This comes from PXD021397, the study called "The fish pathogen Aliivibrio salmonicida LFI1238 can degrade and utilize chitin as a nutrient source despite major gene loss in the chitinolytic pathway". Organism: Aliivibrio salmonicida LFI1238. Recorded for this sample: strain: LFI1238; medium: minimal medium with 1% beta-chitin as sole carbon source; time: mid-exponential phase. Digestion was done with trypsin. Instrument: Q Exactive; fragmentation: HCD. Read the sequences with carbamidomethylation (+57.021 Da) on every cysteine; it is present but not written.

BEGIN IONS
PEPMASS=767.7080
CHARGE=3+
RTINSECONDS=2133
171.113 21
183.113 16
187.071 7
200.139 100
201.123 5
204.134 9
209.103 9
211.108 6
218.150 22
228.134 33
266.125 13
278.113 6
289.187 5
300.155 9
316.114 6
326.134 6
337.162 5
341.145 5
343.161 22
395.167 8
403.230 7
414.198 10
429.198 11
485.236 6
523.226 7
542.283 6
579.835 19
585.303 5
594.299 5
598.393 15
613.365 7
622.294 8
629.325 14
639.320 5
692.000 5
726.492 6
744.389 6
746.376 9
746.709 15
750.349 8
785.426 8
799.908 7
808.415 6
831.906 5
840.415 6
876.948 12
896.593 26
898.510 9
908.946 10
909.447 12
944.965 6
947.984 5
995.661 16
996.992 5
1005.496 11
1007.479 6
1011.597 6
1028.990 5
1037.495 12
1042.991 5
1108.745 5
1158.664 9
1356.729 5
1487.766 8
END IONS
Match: NIDAAHQM[Oxidation]MDFLLRPENAAK, uncertain / NIDAAHQMM[Oxidation]DFLLRPENAAK, uncertain
Protein: Putrescine-binding periplasmic protein (potD, B6ELV1) | Protein positions: 266-285 | Measured neutral mass: 2300.102 Da
Annotation (first sequence): {"187.07": "internal DA", "200.14": "a2", "201.12": "y2-NH3", "209.10": "internal AH", "211.11": "b2-NH3", "218.15": "y2", "228.13": "b2", "266.13": "internal HQ", "289.19": "y3", "300.16": "internal IDA", "326.13": "b3-NH3", "337.16": "internal AHQ", "341.15": "internal PEN", "343.16": "b3", "395.17": "internal DAAH", "403.23": "y4", "414.20": "b4", "485.24": "b5", "579.84": "y10^2+", "594.30": "a6", "622.29": "b6", "629.33": "y6", "692.00": "y18^3+", "746.38": "precursor-CH4SO^3+", "746.71": "precursor-CH4SO^3+ iso1", "750.35": "b7", "785.43": "y7", "808.42": "y14-CH4SO^2+", "831.91": "y14-NH3^2+", "840.42": "y14^2+", "876.95": "y15-CH4SO^2+", "898.51": "y8", "908.95": "y15^2+", "909.45": "y15^2+ iso1", "1005.50": "y18-CH4SO^2+", "1011.60": "y9", "1028.99": "y18-NH3^2+", "1037.50": "y18^2+", "1158.66": "y10", "1487.77": "y13-CH4SO"}